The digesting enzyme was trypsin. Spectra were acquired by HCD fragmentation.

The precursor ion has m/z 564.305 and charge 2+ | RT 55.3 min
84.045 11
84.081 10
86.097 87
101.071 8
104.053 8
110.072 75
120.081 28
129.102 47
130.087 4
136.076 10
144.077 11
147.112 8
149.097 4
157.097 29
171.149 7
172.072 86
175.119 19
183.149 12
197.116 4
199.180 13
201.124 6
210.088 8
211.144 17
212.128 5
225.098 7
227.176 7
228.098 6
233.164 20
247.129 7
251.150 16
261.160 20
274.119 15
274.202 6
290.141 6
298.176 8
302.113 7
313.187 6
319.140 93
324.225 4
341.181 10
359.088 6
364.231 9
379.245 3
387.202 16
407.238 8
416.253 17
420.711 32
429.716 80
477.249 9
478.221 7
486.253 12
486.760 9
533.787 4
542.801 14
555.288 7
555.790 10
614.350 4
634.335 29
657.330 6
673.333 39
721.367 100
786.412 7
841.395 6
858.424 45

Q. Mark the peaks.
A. 175.119 (y1 +R); 634.335 (y5); 721.367 (y6 +S); 858.424 (y7 +H); 429.716 (y7++); 486.253 (y8++ +L); 157.097 (b1 +(carb)-L); 407.238 (b3 +LH); 420.711 (b7++); 477.249 (b8++ +L); 841.395 (y7-NH3); 129.102 (a1); 379.245 (a3); 555.790 (p-NH3++); 225.098 (HS internal); 251.150 (LH internal); 84.045 (Imm-Q-NH3); 86.097 (Imm-L/I); 101.071 (Imm-Q); 104.053 (Imm-M); 110.072 (Imm-H)

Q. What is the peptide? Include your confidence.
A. (carb)-LLHSSQMLR
Conf.: 98%